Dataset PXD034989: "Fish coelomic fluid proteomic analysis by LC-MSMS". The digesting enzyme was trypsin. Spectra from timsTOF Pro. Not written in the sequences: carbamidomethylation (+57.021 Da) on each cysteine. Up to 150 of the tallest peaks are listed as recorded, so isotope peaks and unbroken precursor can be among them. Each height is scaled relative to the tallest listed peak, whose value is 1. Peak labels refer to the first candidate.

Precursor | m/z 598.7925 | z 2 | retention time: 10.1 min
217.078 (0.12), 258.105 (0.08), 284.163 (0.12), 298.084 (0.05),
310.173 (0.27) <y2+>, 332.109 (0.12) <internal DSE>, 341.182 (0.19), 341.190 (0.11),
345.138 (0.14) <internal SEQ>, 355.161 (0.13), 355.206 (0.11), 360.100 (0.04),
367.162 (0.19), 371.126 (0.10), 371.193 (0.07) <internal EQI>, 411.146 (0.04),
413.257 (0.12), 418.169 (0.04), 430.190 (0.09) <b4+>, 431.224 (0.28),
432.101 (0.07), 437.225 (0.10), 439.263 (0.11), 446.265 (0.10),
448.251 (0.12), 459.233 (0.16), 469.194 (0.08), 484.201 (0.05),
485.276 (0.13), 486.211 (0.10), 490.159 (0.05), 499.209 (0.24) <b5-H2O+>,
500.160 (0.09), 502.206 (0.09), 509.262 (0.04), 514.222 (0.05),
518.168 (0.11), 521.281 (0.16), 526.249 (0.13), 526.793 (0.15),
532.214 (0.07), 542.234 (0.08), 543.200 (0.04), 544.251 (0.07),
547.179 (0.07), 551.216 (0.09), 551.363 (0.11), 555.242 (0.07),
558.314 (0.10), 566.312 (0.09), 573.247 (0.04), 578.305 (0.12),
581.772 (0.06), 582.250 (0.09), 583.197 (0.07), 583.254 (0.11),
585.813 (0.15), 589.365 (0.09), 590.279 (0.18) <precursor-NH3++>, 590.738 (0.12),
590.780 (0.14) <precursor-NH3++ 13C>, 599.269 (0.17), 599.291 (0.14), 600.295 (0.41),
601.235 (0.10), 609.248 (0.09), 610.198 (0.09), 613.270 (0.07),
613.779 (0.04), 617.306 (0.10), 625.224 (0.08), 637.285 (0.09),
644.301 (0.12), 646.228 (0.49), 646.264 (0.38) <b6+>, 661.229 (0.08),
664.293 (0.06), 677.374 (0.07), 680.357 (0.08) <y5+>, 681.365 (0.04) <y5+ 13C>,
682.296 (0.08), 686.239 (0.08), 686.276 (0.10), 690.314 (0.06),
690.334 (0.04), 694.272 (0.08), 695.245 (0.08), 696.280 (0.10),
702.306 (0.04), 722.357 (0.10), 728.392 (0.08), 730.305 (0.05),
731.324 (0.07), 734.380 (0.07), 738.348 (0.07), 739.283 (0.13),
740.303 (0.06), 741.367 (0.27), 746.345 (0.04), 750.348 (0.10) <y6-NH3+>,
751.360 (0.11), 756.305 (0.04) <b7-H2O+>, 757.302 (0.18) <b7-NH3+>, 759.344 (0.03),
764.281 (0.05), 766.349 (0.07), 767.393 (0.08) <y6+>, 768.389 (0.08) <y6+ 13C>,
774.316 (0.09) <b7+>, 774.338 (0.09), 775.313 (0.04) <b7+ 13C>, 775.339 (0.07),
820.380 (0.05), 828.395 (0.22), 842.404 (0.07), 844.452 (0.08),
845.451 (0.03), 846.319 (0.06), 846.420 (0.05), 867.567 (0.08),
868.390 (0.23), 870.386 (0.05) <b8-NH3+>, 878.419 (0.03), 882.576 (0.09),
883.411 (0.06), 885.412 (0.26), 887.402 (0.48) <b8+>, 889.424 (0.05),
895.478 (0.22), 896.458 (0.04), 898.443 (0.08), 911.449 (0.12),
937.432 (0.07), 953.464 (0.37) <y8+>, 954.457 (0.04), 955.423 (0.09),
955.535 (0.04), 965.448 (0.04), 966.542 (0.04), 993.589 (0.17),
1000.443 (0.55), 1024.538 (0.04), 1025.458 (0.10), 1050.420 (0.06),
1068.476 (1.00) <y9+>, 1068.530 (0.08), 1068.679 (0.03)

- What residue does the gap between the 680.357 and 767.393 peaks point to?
  The separation is 87.036, consistent with serine (S) at residue mass 87.032.

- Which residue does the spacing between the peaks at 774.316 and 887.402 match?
  The observed gap, 113.086, agrees with the residue mass of leucine or isoleucine (L/I), 113.084.

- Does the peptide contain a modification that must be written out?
  Negative.

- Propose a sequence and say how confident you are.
  - KDADSEQIYK: very strong

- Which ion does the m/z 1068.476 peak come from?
  The m/z 1068.476 peak is y9+, meaning the last 9 residues (DADSEQIYK), charge 1+.

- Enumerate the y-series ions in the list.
  y2, y5, y6, y8 and y9.

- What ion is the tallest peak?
  The signal at m/z 1068.476 is annotated y9+: the last 9 residues (DADSEQIYK), charge 1+.

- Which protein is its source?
  Serotransferrin (tfa, A0A6P6R1R1, Carassius auratus), residues 261 to 270 (shared; other genes: 25).